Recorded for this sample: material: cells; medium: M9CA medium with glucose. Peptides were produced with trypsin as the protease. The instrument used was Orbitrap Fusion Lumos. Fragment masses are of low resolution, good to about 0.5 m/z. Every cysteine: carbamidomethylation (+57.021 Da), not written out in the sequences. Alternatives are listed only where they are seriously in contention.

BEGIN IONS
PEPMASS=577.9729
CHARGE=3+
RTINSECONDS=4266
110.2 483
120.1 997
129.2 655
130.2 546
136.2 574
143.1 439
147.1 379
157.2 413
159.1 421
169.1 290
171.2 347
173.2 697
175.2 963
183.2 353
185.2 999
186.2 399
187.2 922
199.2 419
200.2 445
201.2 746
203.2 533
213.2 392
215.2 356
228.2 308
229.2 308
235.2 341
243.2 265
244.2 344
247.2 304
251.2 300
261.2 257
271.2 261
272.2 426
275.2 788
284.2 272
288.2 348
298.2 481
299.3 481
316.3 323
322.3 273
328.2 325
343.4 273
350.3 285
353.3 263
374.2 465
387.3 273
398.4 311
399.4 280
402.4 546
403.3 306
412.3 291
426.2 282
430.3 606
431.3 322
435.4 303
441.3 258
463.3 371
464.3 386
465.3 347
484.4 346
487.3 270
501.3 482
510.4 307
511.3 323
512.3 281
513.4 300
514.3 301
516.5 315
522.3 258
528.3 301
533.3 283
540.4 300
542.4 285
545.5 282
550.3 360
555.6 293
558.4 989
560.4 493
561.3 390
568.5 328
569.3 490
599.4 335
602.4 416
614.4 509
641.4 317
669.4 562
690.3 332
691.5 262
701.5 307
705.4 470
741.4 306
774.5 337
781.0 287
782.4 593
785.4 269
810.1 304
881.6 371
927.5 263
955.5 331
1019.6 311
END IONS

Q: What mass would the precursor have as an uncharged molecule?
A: 1730.897 Da, found by subtracting 1.00728 from the m/z and multiplying the difference by 3.

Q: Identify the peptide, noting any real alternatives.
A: TTLANIVANEM[Oxidation]GVNLR (prob. 0.99)

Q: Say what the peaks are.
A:
175.2: y1
288.2: y2
402.4: y3
558.4: y5
705.4: y6
353.3: y6^2
1019.6: y9
510.4: y9^2
203.2: b2
316.3: b3
387.3: b4
614.4: b6
514.3: b10^2
157.2: y1-H2O
271.2: y2-NH3
540.4: y5-H2O
501.3: y4 or b5

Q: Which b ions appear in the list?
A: b2, b3, b4, b6 and b10.

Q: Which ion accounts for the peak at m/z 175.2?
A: At m/z 175.2: y1, corresponding to the last residue (R), charge 1+.

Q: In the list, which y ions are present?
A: y1, y2, y3, y5, y6 and y9.

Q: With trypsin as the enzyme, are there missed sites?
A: None present.